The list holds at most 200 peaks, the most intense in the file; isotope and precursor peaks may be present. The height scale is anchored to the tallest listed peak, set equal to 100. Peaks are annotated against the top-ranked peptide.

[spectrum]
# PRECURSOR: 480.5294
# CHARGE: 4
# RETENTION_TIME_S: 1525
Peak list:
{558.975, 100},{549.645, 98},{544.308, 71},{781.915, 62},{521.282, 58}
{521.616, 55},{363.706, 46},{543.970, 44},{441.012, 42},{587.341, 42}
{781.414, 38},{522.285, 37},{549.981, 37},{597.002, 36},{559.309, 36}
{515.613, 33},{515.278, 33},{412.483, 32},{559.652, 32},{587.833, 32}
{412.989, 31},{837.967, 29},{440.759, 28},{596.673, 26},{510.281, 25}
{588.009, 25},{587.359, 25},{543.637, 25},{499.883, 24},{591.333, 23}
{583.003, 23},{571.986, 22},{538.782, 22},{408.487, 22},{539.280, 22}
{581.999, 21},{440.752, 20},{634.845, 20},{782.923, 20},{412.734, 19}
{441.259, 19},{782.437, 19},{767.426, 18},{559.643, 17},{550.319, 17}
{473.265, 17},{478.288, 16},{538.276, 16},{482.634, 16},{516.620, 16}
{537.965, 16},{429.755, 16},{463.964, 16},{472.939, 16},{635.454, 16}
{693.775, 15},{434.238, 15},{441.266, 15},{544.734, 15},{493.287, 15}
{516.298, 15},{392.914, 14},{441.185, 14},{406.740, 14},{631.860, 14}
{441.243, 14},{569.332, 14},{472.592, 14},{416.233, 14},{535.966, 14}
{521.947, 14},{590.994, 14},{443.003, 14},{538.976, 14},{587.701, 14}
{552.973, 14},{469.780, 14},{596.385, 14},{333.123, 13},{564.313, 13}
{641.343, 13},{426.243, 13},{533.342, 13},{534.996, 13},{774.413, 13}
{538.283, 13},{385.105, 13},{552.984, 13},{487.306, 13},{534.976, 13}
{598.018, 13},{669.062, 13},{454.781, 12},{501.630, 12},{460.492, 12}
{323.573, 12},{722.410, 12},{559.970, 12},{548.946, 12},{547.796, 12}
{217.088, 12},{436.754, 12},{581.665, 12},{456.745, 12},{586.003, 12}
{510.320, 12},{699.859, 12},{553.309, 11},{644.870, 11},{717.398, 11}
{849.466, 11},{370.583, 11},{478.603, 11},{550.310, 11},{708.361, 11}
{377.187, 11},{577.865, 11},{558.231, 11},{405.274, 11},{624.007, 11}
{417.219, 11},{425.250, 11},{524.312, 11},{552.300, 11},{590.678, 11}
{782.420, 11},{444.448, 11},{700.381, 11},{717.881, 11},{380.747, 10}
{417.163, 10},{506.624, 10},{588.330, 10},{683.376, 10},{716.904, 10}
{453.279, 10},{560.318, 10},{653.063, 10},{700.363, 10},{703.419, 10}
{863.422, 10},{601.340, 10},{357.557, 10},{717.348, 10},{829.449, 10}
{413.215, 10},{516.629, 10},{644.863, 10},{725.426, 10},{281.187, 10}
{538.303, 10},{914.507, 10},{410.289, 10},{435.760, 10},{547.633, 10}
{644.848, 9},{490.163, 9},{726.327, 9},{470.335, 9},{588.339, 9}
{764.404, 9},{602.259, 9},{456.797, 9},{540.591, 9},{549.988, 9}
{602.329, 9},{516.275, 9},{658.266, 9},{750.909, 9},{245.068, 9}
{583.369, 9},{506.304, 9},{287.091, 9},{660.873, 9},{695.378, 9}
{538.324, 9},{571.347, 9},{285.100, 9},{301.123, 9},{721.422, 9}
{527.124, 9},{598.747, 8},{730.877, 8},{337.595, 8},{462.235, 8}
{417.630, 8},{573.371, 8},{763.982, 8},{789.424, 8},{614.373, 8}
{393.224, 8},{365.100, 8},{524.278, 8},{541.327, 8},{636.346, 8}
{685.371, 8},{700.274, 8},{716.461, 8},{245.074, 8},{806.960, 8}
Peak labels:
| m/z | ion |
|---|---|
| 487.306 | y4 |
| 716.461 | y6 |
| 683.376 | y11²⁺ |
| 363.706 | b7²⁺ |
| 456.745 | b8²⁺ |
| 538.276 | b9²⁺ |
| 602.329 | b10²⁺ |
| 716.904 | b12²⁺ |
| 781.414 | b13²⁺ |
| 521.282 | b13³⁺ |
| 837.967 | b14²⁺ |
| 558.975 | b14³⁺ |
| 596.673 | b15³⁺ |
| 829.449 | b14-NH3²⁺ |
| 521.616 | b13³⁺ M+1 |
| 521.947 | b13³⁺ M+2 |
| 559.309 | b14³⁺ M+1 |
| 559.643 | b14³⁺ M+2 |
| 597.002 | b15³⁺ M+1 |
| 781.915 | b13²⁺ M+1 |
| 782.420 | b13²⁺ M+2 |
| 782.923 | b13²⁺ M+3 |
Top hit: GALRRGDWYKTKEILL - 0.90
PTMs: none
Formula: C88H143N25O23
Calculated mass: 1918.0789 Da
Share of listed intensity explained: 20%
Bond coverage: 9 of 15
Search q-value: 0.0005
Protein: NADH dehydrogenase [ubiquinone] flavoprotein 1, mitochondrial (Ndufv1, Q91YT0)
Residues: 55-70
Species: Mus musculus
Neutral mass: 1918.088 Da

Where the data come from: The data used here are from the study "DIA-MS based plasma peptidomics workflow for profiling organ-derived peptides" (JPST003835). The sample was obtained from Mus musculus. Recorded for this sample: material: liver; extract: endogenous peptide extract. The analysis was done without digesting the sample with a protease. Instrument of acquisition: timsTOF HT.